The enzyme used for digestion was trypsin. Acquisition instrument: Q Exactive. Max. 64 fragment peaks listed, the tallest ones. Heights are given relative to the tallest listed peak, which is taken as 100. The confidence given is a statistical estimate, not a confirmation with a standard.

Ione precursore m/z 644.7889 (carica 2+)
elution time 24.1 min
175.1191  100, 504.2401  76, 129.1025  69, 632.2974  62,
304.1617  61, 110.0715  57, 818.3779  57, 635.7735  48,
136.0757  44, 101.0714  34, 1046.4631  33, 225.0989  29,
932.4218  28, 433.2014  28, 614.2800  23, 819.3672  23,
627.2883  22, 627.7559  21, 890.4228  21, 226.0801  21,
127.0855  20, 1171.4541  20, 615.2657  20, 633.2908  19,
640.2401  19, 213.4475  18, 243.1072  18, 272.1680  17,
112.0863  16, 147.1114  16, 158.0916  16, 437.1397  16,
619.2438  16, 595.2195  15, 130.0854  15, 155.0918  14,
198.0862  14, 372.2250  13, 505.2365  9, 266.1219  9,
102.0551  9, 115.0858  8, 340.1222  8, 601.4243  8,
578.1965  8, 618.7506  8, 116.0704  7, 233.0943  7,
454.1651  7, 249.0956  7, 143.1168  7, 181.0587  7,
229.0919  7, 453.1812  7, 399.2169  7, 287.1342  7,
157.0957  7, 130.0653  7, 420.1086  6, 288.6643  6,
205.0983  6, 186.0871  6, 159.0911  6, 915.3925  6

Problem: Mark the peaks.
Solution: 101.0714 = a1, 102.0551 = Imm-E, 112.0863 = Imm-R-NH3, 158.0916 = y1-NH3, 159.0911 = Imm-W, 175.1191 = y1, 225.0989 = b2-H2O, 226.0801 = b2-NH3, 229.0919 = NN internal, 243.1072 = b2, 287.1342 = y2-NH3, 304.1617 = y2, 340.1222 = b3-NH3, 433.2014 = y3, 453.1812 = b4-H2O, 454.1651 = b4-NH3, 504.2401 = y4, 614.2800 = y5-H2O, 615.2657 = y5-NH3, 632.2974 = y5, 635.7735 = prec-H2O²⁺, 640.2401 = b5-NH3, 818.3779 = y6, 915.3925 = y7-NH3, 932.4218 = y7, 1046.4631 = y8

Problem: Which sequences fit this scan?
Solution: QNNNWQAEER (confidence 99%)

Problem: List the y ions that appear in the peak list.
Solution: y1, y2, y3, y4, y5, y6, y7 and y8.

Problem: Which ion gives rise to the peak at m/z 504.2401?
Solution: For m/z 504.2401, the assignment is y4: the last 4 residues (AEER), charge 1+.

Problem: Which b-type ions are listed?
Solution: b2.

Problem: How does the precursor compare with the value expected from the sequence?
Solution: Compared with the calculated m/z (644.7869), the error amounts to +3.1 ppm.